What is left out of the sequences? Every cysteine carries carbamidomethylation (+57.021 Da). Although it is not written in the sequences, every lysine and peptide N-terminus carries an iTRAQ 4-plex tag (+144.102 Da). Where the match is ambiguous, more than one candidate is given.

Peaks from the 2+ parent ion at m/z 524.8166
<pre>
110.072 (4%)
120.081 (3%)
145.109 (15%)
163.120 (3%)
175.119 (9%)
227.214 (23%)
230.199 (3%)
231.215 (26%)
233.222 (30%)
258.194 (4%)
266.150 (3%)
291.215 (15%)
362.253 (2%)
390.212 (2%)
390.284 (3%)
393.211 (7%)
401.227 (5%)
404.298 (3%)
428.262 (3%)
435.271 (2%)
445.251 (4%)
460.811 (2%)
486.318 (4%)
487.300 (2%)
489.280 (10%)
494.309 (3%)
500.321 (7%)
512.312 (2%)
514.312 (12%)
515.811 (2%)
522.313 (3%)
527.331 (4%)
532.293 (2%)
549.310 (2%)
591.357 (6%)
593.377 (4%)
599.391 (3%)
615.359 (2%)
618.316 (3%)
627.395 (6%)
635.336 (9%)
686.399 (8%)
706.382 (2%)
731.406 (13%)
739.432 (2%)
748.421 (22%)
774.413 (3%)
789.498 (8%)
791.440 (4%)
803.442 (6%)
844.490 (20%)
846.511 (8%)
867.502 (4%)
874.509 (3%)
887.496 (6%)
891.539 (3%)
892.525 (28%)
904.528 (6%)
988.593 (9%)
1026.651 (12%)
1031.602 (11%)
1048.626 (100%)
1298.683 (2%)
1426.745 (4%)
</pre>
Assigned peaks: intact tag 145.11, y1 175.12, a1 230.20, b1 258.19, y4 428.26, a3 494.31, prec-H2O^2+ 515.81, y5 527.33, y7-NH3 774.41, y7 791.44, b7 874.51, prec 1048.63
Interpretation: ILEVPVGR and a sodium ion in place of a proton (+21.982 Da), position not fixed by the fragments
Assignment confidence: 40%

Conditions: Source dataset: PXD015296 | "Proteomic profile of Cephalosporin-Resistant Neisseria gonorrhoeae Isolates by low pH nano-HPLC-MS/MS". Organism(s): Neisseria gonorrhoeae. The peptides result from digestion with trypsin. Measured on Q Exactive.